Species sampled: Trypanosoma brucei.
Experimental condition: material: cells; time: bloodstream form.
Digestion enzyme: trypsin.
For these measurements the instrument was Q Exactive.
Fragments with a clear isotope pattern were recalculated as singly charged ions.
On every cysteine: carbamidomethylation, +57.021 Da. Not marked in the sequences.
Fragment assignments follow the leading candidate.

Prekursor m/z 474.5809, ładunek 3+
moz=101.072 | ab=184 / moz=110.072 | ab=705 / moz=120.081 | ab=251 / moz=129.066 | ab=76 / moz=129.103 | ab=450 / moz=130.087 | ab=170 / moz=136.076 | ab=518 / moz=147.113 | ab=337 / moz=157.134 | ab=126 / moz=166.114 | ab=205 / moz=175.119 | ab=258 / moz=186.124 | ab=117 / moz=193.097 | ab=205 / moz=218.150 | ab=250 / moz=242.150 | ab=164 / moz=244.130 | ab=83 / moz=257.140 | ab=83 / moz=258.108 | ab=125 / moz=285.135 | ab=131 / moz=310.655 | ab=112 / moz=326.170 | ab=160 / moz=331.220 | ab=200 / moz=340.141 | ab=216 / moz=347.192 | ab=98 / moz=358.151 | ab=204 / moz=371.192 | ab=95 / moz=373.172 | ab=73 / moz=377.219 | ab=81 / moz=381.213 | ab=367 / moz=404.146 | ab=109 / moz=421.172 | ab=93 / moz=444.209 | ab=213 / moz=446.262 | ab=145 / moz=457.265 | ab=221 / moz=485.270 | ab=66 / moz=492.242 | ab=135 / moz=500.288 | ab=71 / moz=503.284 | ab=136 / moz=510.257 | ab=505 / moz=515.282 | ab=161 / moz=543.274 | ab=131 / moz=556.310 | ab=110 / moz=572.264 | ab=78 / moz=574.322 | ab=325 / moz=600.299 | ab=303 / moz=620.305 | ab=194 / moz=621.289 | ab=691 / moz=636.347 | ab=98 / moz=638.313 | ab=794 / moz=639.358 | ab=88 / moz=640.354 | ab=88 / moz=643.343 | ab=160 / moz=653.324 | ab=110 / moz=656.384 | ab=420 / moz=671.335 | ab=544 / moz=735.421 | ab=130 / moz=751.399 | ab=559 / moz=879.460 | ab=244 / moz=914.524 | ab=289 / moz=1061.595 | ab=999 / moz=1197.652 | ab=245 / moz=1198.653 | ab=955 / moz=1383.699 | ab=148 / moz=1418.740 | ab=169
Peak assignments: y1 +K at 147.113, y2 +A at 218.150, y3 +Y at 381.213, y4 +E at 510.257, y5 +Q at 638.313, y6 +L at 751.399, y8 +GA at 879.460, b2 +N[+0.9840]K at 244.130, b3 +E at 373.172, b4 +A at 444.209, b5 +V at 543.274, b6 +G at 600.299, b7 +A at 671.335, y1-18 at 129.103, y1-17 at 130.087, y4-18 at 492.242, y5-18 at 620.305, y5-17 at 621.289, y5-18^2 at 310.655, b7-18 at 653.324, a5 at 515.282, a7 at 643.343, GA internal at 129.066, LQ internal at 242.150, QE internal at 258.108, LQE internal at 371.192, QEY internal at 421.172, immonium Q at 101.072, immonium Y at 136.076
Possible peptides:
- N[+0.9840]KEAVGALQEYAK [secure, 99%]
Explained intensity: 50%
Bond coverage: 11 of 12
Protein: Kinesin-like protein (Tb10.61.1750, Q388B7)
Position in protein: 346-358
Organism: Trypanosoma brucei